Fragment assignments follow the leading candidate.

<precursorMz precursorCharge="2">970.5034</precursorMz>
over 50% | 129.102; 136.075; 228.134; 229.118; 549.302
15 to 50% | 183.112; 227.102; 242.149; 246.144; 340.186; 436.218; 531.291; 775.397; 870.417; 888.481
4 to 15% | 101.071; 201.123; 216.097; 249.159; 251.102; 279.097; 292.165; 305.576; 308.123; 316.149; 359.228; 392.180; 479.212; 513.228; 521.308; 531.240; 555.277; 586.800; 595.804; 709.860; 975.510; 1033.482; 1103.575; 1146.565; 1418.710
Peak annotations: y(2) +QV 246.14; y(3) +I 359.23; b(3) +SGY 308.12; b(4) +K 436.22; b(5) +I 549.30; b(7) +PE 775.40; b(8) +L 888.48; b(9) +S 975.51; b(10) +Q 1103.58; b(11)^2+ +S 595.80; b(13) +LD 1418.71; b(13)^2+ 709.86; y(2)-H2O 228.13; y(2)-NH3 229.12; b(5)-H2O 531.29; b(11)-H2O^2+ 586.80; a(5) 521.31; internal LS-H2O 183.11; internal LS 201.12; internal SQ 216.10; internal PE 227.10; internal IQ 242.15; internal DY-CO 251.10; internal DY 279.10; internal YK 292.17; internal SLD 316.15; internal IPE 340.19; internal LDY 392.18; internal SLDY 479.21; internal PELSQ 555.28; Q immonium 101.07; Y immonium 136.08
Call: SGYKIPELSQSLDYIQV, probability 99%
Chemical formula: C88H138N20O29
Share of listed intensity explained: 83%
Cleavages seen: 11 of 16
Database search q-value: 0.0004
Termini: one end was not made by the enzyme
Residues the ladder does not order: S1-Y3, P6-E7, L12-D13, Q16-V17

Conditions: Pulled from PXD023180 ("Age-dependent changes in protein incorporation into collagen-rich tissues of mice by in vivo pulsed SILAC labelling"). Source organism: Mus musculus. Recorded for this sample: treatment: pulsed SILAC heavy lysine diet. Proteins were subjected to digestion with trypsin. Ions fragmented via HCD.